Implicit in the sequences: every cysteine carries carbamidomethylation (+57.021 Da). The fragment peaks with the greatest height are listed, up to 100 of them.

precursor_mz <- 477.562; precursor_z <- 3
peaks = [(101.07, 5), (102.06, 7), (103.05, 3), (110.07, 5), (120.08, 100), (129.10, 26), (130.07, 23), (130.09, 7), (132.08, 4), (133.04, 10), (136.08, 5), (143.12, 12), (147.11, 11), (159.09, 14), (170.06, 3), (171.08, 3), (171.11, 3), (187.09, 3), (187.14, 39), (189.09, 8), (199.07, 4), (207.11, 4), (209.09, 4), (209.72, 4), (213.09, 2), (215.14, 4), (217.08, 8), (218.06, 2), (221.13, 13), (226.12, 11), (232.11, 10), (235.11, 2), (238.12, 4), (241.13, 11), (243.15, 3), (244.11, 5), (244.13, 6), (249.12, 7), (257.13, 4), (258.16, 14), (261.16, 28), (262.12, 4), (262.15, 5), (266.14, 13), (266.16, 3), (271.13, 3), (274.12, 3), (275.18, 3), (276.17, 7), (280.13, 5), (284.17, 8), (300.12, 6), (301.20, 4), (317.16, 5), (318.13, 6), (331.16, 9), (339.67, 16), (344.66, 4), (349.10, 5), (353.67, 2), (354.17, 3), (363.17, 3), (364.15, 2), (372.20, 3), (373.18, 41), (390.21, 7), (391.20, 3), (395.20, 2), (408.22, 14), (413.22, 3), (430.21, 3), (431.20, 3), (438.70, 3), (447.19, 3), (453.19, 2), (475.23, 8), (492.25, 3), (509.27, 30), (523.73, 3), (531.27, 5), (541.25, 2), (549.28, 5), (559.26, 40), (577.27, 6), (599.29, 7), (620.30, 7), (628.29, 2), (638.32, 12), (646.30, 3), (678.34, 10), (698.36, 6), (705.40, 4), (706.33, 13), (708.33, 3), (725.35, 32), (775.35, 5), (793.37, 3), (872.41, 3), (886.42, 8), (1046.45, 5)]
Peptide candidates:
  TRN[Deamidated]WFSETFNK: very strong, 98%
Modifications: deamidation on N3
Molecular formula: C65H91N17O20
Calculated mass: 1429.6626 Da
Share of listed intensity explained: 60%
Order taken from the database: T1-R2
Explained peaks:
102.06 imm(E)
120.08 imm(F)
129.10 y1-H2O
130.09 y1-NH3
147.11 y1
159.09 imm(W)
207.11 int. FS-CO
221.13 int. TF-CO
235.11 int. FS
241.13 b2-NH3
243.15 y2-H2O
244.13 y2-NH3
249.12 int. TF
258.16 b2
261.16 y2
262.12 int. FN
271.13 b4-H2O(2+)
280.13 b4(2+)
300.12 int. SET-H2O
318.13 int. SET
344.66 b5-H2O(2+)
353.67 b5(2+)
354.17 y6-H2O(2+)
363.17 int. TFN
364.15 int. FSE
373.18 b3
391.20 y3-NH3
408.22 y3
453.19 b7-NH3(2+)
509.27 y4
531.27 a4
541.25 b4-H2O
559.26 b4
620.30 y5-H2O
638.32 y5
678.34 a5
706.33 b5
708.33 y6-NH3
725.35 y6
775.35 b6-H2O
793.37 b6
872.41 y7

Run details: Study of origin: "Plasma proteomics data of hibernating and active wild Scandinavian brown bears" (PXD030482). The sample was sourced from Ursus arctos arctos. The proteins were cleaved with trypsin. Setup: Q Exactive HF, HCD.